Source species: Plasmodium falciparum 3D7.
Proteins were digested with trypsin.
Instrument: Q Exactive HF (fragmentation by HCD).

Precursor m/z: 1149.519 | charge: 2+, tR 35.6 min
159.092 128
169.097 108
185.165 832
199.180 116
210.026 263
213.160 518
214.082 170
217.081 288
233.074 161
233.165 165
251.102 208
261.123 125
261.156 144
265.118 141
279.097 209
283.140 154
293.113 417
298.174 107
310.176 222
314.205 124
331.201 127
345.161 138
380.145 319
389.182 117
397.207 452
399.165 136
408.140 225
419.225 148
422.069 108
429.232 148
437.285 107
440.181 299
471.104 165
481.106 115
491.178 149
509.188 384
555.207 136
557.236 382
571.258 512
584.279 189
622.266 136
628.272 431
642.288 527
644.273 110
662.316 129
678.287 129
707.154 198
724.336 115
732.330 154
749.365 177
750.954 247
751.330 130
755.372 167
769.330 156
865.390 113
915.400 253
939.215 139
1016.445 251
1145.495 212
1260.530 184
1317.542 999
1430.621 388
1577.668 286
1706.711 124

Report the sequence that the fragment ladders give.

With m/z 1149.519 and charge 2+, the precursor has a neutral mass of 2297.023 Da.

From the C-terminus, the y series, with water plus one proton (19.018) as its origin:
y2 310.176: +291.158 = perhaps K + Y (order unknown)
y3 397.207: +87.031 = S
y(n) 571.258: +174.051 = possibly S + S
y(n) 642.288: +71.030 = A
y(n) 755.372: +113.084 = L/I
y(n) 915.400: +160.028 = C(+57.02)
y(n) 1016.445: +101.045 = T
y(n) 1145.495: +129.050 = E
y(n) 1260.530: +115.035 = D
y(n) 1317.542: +57.012 = G
y(n) 1430.621: +113.079 = L/I
What is left from the last y ion to MH+: 867.41 = a gap, not read here

b series, read from the N-terminus, beginning at a proton (1.007):
b2 213.160: +212.153 = perhaps L/I + V (order unknown)
b3 314.205: +101.045 = T
b4 429.232: +115.027 = D

Joining the ladders at b 429.232 and y 1430.621: 439.18 = a gap, not read here

Combined: (212.153 Da)TD(439.18 Da)LGDETC[+57.0215]LA(174.051 Da)S(291.158 Da). These steps give only the mass of each gap. L stands for leucine or isoleucine, which have the same mass.

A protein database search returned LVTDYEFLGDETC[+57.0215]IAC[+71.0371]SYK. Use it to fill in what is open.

- LV: calculated 212.152, observed 212.153
- YEF: calculated 439.174, observed 439.18
- C[+71.0371]: calculated 174.046, observed 174.051
- YK: calculated 291.158, observed 291.158
Its calculated mass is 2297.023 Da, and the precursor gives 2297.023.

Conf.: 90%
Marked peaks:
185.17 → a2
213.16 → b2
217.08 → int TD
233.17 → int FL-CO
251.10 → int SY
261.16 → int FL
265.12 → int YE-CO
279.10 → int DY
293.11 → int YE
310.18 → y2
314.21 → b3
380.15 → int TDY
397.21 → y3
408.14 → int DYE
429.23 → b4
440.18 → int YEF
509.19 → int TDYE
555.21 → int DYEF
571.26 → y4
642.29 → y5
755.37 → y6
915.40 → y7
1016.45 → y8
1145.50 → y9
1260.53 → y10
1317.54 → y11
1430.62 → y12
1577.67 → y13
1706.71 → y14